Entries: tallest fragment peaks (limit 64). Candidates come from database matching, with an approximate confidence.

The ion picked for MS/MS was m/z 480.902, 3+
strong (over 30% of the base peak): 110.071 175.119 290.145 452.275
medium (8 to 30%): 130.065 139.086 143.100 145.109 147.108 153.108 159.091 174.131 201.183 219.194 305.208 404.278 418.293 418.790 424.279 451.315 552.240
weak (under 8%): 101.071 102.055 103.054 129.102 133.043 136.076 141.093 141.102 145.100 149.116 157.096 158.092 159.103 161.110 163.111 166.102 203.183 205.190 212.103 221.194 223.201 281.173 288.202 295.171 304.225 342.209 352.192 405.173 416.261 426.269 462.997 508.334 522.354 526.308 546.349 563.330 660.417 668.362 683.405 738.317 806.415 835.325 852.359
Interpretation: [+304.2054]-FHNWFDDR, probability 0.99
Share of listed intensity explained: 47%; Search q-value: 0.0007; Order not fixed by the main ion series: none
Identified fragments:
- 110.071: Imm-H
- 158.092: y1-NH3
- 159.091: Imm-W
- 175.119: y1
- 290.145: y2
- 295.171: b2^2
- 352.192: b3^2
- 405.173: y3
- 424.279: a1
- 452.275: b1
- 552.240: y4
- 738.317: y5
- 835.325: y6-NH3
- 852.359: y6

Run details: Proteins were subjected to digestion with trypsin. Measurements were performed with Q Exactive as the instrument.